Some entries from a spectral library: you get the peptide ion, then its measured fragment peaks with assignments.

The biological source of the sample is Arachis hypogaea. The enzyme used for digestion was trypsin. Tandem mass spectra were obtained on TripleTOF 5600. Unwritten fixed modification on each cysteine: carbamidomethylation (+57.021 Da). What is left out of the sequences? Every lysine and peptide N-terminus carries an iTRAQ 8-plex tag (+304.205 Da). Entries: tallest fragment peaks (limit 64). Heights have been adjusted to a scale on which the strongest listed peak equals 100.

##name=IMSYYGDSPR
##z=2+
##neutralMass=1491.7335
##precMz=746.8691
m/z (Th)	relative abundance [%]	Ion
1492.743	100	parent
418.293	13	b1
359.208	13	y3
1075.446	10	y9
1076.471	9
1493.691	9
1188.545	8
944.410	7	y8
1189.520	7
305.211	6	cleaved tag
1188.498	6
136.078	5	imm(Y)
201.180	5
143.105	5
175.122	5	y1
451.320	4
1348.655	4
1274.540	4
1075.492	4
1134.516	4
219.195	4
549.327	4	b2
342.183	4	y3-NH3
1075.402	3
1350.626	3
1189.565	3
1346.643	3
857.365	3	y7
1188.580	3
163.103	3
1190.546	3
1474.737	3
1270.542	3
255.159	3
272.171	3	y2
203.185	3
531.255	3	y5
364.132	3
1134.550	3	b7
147.113	3
1189.606	3
110.072	3
417.295	3
824.422	2
304.230	2
201.198	2
255.141	2	y2-NH3
161.116	2
1221.559	2	b8
221.197	2
141.093	2
799.431	2	b4
675.397	2
694.312	2	y6
321.209	2
618.334	2
790.412	2
1443.750	2
359.191	2
145.100	2
145.111	2
576.367	2
1462.722	2
678.392	2
Estimated confidence: 99%

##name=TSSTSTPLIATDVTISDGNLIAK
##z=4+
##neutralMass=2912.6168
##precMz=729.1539
m/z (Th)	relative abundance [%]	Ion
522.354	100	y2
451.313	55	y1
869.453	51	b6
635.438	49	y3
1079.605	37
851.439	33	b6-H2O
201.182	30
219.195	29
869.415	29
1079.546	22
1079.574	22
211.147	19
750.387	19	b5-H2O
851.411	18
948.498	15	b7-H2O
833.426	14
681.372	14	b4
1079.585	14	b8
523.366	13
426.225	12
851.480	12
183.150	11
406.255	11	b1
1192.673	11	b9
487.209	11
136.077	11
305.214	11	cleaved tag
966.503	11	b7
562.314	10	b3-H2O
768.421	9
919.585	9	y6
841.442	9
221.193	9
732.373	8
298.138	8
869.492	8
399.189	8
1263.688	8
1661.907	8
388.247	8
324.226	8	internal PLI
580.316	8
493.292	8	b2
374.132	8	internal SDGN
663.362	8	b4-H2O
147.110	8
583.298	8
316.153	8
259.092	8
825.427	8
748.522	8	y4
1034.560	8
203.186	7
600.288	7
145.100	7
143.106	7
400.184	7	internal DGNL
833.452	7
1457.821	7
620.350	7
948.484	7
779.430	7
1121.665	7
161.109	7
Estimated confidence: 99%

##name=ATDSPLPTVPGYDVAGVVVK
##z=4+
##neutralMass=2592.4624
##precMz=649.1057
m/z (Th)	relative abundance [%]	Ion
433.174	100
889.487	83	b6
451.318	82	y1
679.350	77	b4
550.381	74	y2
592.321	62	b3
661.342	53
201.187	49
376.249	39	b1
181.101	36
219.196	34
155.085	26
532.237	25	internal PGYDV
136.079	18
318.147	15
305.213	15	cleaved tag
776.401	14	b5
145.109	13
1186.654	12	b9
680.342	12
759.369	12
171.117	12
477.293	12	b2
660.292	12
376.267	11
203.189	11
171.154	11
731.365	11
890.463	11
861.505	11
651.349	10
861.474	10
143.103	10
603.270	10	internal PGYDVA
504.250	10
387.173	9
141.102	9
290.153	9
805.532	9
199.109	9
805.556	9	y5
129.106	8
758.385	8	b5-H2O
332.204	8
280.166	8
434.193	8
876.553	8
957.448	7
1407.789	7	y11
551.399	7
661.348	7	b4-H2O
221.198	7
504.235	7
459.282	7	b2-H2O
172.111	7
876.598	7
215.126	7
205.194	6
1069.564	6	b8-H2O
651.378	6
759.343	6
642.277	6
145.101	6
143.113	6
Estimated confidence: 99%

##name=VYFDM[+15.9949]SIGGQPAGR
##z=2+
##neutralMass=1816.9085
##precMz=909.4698
m/z (Th)	relative abundance [%]	Ion
1817.897	100
1753.904	50
404.281	23	b1
1350.644	11	y13-CH4SO
1350.602	8
1449.681	7
925.464	6
1414.626	6	y13
1449.714	6
400.236	5	y4
829.446	5	b4
829.424	5
567.353	4	b2
642.323	4	y7
383.206	4	y4-NH3
925.498	4
1187.588	4	y12-CH4SO
877.422	4
989.473	4	y10
1187.537	3
1449.757	3
305.218	3
1414.590	3
567.330	3
145.105	3
376.289	3	a1
1414.665	3
143.102	3
755.433	3
842.444	3	y9
147.112	3
1449.633	2
539.349	2	a2
1351.669	2
219.198	2
714.419	2	b3
900.943	2	parent-NH3²⁺
201.189	2
925.517	2
850.413	2
642.350	2
898.445	2
304.229	2
1041.504	2
1350.567	2
868.456	2
1354.659	2
1251.592	2	y12
1104.489	2	y11
340.204	2
451.318	1
585.313	1	y6
403.281	1
232.144	1	y2
625.295	1	y7-NH3
755.400	1
686.400	1
1251.535	1
1332.616	1
714.388	1
141.102	1
203.191	1
376.275	1
842.426	1
Estimated confidence: 99%